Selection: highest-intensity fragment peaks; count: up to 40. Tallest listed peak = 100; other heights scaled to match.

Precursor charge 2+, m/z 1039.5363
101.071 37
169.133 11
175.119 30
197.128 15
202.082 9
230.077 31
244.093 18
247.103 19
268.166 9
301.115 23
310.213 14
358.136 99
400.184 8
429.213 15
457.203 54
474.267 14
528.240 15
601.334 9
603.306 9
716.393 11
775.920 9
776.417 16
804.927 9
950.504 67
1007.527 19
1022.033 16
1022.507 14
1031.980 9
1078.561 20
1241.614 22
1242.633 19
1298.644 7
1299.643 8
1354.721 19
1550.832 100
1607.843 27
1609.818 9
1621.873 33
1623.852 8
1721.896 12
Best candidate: [Carbamidomethyl]-GDQVAPVLYQPHLEALDR
Conf.: possible
Not ruled out: GD[Carbamidomethyl]QVAPVLYQPHLEALDR (unlikely)
Measured neutral mass: 2077.058 Da
Explained peaks (top candidate):
  101.07 immonium Q
  169.13 int. PV-CO
  175.12 y_1
  197.13 int. PV
  202.08 a_2
  230.08 b_2
  244.09 int. DQ
  268.17 int. VAP
  310.21 int. PVL
  358.14 b_3
  457.20 b_4
  474.27 y_4
  528.24 b_5
  601.33 int. PVLYQ
  603.31 y_5
  716.39 y_6
  775.92 y_13^2
  776.42 y_13^2+i
  950.50 y_8
  1078.56 y_9
  1354.72 y_11
  1550.83 y_13
  1621.87 y_14

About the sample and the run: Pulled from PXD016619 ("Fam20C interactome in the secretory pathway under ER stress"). Origin (species): Homo sapiens. Sample conditions: strain: HepG2; material: cells; genotype: FLAG-tagged Fam20C overexpression; extract: anti-FLAG immunoprecipitation, in-gel digest. enzyme=trypsin. Peptides were fragmented with HCD and the spectra were recorded on Q Exactive.